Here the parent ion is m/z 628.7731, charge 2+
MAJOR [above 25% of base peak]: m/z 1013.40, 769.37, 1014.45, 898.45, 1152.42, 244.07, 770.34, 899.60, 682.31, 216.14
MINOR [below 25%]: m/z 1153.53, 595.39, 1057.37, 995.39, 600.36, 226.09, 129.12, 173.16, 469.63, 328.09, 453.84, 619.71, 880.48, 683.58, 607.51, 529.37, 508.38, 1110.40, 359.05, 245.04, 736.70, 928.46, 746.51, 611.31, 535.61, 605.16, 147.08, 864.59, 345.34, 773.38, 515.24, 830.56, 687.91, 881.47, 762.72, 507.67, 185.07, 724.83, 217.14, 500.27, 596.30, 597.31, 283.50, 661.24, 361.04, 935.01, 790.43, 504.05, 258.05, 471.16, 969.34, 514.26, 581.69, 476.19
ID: NEDESSSYGLR
Estimated confidence: very strong, 99%
PTMs: none; Chemical formula: C50H77N15O23; Theoretical neutral mass: 1255.5317 Da; Precursor error: -0.0 ppm; Share of listed intensity explained: 51%; Bond coverage: 8 of 10
Fragment matches: a2 = 216.14, b2-H2O = 226.09, b2 = 244.07, y3 = 345.34, b3 = 359.05, b4-NH3 = 471.16, y4 = 508.38, y5 = 595.39, y5 13C = 596.30, precursor-H2O²⁺ = 619.71, y6 = 682.31, y7 = 769.37, y7 13C = 770.34, y8 = 898.45, y8 13C = 899.60, b9 = 969.34, y9-H2O = 995.39, y9 = 1013.40, y9 13C = 1014.45

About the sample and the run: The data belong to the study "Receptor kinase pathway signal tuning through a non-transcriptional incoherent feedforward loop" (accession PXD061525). Material from Arabidopsis thaliana was analysed. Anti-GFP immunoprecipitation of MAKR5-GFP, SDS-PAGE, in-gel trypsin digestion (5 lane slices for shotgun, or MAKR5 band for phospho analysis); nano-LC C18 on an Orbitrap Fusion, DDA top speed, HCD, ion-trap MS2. Sample conditions: treatment: CLE45 peptide; material: roots; dose: 20 nM; time: 3 h treatment; extract: anti-GFP immunoprecipitate, gel lane 15-250 kDa. Digested with trypsin. Spectra were acquired on Orbitrap Fusion. Low-resolution MS/MS; allow 0.5 m/z on fragment masses.